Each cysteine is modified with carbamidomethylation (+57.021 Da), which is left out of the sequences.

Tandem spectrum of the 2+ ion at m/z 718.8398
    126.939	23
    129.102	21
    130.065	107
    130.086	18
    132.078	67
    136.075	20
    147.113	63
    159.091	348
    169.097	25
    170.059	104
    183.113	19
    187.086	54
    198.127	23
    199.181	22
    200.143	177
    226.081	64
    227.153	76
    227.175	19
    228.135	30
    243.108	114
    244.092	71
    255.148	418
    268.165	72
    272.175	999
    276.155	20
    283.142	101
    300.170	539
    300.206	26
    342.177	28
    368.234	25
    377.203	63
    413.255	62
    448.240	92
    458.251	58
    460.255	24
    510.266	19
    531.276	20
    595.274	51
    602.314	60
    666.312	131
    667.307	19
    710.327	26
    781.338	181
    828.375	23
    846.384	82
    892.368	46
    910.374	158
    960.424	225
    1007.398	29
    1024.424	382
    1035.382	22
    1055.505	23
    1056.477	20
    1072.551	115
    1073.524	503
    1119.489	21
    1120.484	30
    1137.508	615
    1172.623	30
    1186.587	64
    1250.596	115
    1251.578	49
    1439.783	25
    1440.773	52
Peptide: WLLNEDAM[+15.9949]ATEK
ID confidence: firm
Runners-up: none
Precursor mass error: -0.2 ppm; Bond coverage: 11 of 11; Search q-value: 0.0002; Organism: Stylophora pistillata; Observed mass: 1435.665 Da; Residues whose order the peaks leave open: none
Fragment ions:
m/z 272.175: a2
m/z 1137.508: y10
m/z 300.170: b2
m/z 1024.424: y9
m/z 159.091: imm(W)
m/z 960.424: y9-64
m/z 781.338: y7
m/z 910.374: y8
m/z 666.312: y6
m/z 1250.596: y11
m/z 448.240: y4
m/z 846.384: y8-64
m/z 244.092: int. NE
m/z 226.081: int. NE-18
m/z 1186.587: y11-64
m/z 147.113: y1
m/z 377.203: y3
m/z 413.255: b3
m/z 602.314: y6-64
m/z 595.274: y5
m/z 892.368: y8-18
m/z 1120.484: y10-17
m/z 228.135: int. LN
m/z 1007.398: y9-17
m/z 710.327: parent-17^2
m/z 199.181: int. LL-28
m/z 129.102: y1-18
m/z 1119.489: y10-18
m/z 531.276: y5-64
m/z 276.155: y2
m/z 510.266: b4-17
m/z 227.175: int. LL
m/z 130.086: y1-17

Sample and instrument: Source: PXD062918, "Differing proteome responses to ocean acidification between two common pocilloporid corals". The sample is from Stylophora pistillata. The study asks how two pocilloporid corals, Stylophora pistillata and Pocillopora damicornis, adjust their proteomes to ocean acidification. Colonies were kept for about two months in seawater at control (~480 ppm), moderate (~940 ppm) or high (~2800 ppm) pCO2, and whole-body tissue was analysed by label-free quantitative proteomics with three or more replicates per species and treatment. Experimental condition: material: whole body tissue; treatment: seawater pCO2 ~940 ppm; time: 62 days; medium: seawater at 28 C; method: Q Exactive HF, label-free. Proteolysis: trypsin. These are HCD spectra.